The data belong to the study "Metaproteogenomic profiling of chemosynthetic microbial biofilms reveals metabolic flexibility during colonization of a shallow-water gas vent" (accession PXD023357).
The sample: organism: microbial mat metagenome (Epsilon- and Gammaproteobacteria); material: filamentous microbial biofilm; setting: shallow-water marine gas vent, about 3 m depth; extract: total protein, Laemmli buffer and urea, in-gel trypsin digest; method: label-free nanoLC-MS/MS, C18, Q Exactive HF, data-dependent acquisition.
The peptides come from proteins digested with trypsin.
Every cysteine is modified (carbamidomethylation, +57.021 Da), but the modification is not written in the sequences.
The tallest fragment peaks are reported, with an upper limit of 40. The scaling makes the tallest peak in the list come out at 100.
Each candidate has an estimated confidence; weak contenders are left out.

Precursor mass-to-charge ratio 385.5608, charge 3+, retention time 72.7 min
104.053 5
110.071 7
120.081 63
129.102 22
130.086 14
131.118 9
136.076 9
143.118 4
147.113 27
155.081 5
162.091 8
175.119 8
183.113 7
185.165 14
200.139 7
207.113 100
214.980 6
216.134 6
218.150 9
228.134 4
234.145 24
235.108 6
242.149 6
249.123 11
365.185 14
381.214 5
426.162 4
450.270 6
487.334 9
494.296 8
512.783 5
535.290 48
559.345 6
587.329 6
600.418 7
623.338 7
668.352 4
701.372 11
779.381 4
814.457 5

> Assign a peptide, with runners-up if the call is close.
LQVINHGFVK
Probability: 99%

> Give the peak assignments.
120.081 -> Imm-F, 147.113 -> y1, 129.102 -> y1-H2O, 130.086 -> y1-NH3, 701.372 -> y6, 110.071 -> Imm-H, 450.270 -> y4, 587.329 -> y5, 242.149 -> b2, 512.783 -> y9-NH3(2+), 814.457 -> y7

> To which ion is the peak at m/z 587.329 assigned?
m/z: 587.329 | Ion: y5 | Description: the last 5 residues (HGFVK), charge 1+